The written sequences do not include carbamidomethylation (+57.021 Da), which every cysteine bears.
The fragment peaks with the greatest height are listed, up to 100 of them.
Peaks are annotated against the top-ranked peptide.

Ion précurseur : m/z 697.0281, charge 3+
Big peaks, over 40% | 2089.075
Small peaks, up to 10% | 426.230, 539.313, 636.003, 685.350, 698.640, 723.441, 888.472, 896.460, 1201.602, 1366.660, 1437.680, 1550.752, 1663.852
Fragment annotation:
y8: 888.472
y12: 1366.660
y13: 1437.680
y14: 1550.752
y15: 1663.852
y16^2: 896.460
b4: 426.230
b5: 539.313
b7: 723.441
b11: 1201.602
b13^2: 685.350
parent: 2089.075
Putative IDs: {"SPLQIIAPEHDPAFTPDLK": "90%"}
Mods: none
Share of listed intensity explained: 98%
Cleavages seen: 7 of 18
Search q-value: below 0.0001
Order not fixed by the main ion series: S1-L3, P8-D11, P12-A13, F14-K19

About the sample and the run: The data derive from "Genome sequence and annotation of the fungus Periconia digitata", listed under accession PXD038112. The biological material was derived from Periconia digitata. Conditions of this sample: strain: Y3 (CNCM I-4278); material: mycelium. The peptides come from proteins digested with trypsin. Measured on timsTOF Pro.